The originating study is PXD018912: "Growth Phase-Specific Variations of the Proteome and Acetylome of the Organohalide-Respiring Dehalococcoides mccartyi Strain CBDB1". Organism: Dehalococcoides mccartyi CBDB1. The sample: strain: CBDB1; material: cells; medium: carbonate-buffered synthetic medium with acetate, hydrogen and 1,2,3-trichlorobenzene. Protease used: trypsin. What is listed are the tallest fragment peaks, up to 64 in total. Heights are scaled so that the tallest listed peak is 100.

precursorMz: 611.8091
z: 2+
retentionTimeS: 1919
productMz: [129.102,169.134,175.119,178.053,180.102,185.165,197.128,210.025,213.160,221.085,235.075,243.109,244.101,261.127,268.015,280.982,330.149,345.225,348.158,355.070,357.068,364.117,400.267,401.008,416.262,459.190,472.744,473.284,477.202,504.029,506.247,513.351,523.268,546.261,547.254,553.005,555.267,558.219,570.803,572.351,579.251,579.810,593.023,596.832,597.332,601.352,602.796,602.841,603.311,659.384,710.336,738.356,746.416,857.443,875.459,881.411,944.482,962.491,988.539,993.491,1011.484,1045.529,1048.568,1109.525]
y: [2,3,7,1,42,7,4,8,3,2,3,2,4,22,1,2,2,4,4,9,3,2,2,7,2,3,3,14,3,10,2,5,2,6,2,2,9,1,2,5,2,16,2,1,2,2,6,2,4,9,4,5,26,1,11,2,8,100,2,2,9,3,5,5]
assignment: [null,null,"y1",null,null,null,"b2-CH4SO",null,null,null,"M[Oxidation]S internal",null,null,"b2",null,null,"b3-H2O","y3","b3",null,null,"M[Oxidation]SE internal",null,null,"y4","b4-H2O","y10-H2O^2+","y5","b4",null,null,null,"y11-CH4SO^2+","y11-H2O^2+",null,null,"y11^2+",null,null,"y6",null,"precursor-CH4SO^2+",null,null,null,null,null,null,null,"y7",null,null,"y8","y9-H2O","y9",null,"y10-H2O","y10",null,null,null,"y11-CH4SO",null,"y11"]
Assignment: IM[Oxidation]SESSVGAGLR, high, 99%
Molecular formula: C49H87N15O19S
Error: +1.1 ppm
Explained intensity: 62%
Backbone bonds with an ion: 10 of 11
Source protein: Alanine--tRNA ligase (alaS, Q3ZWC3)
Stretches of unproven order: G10-L11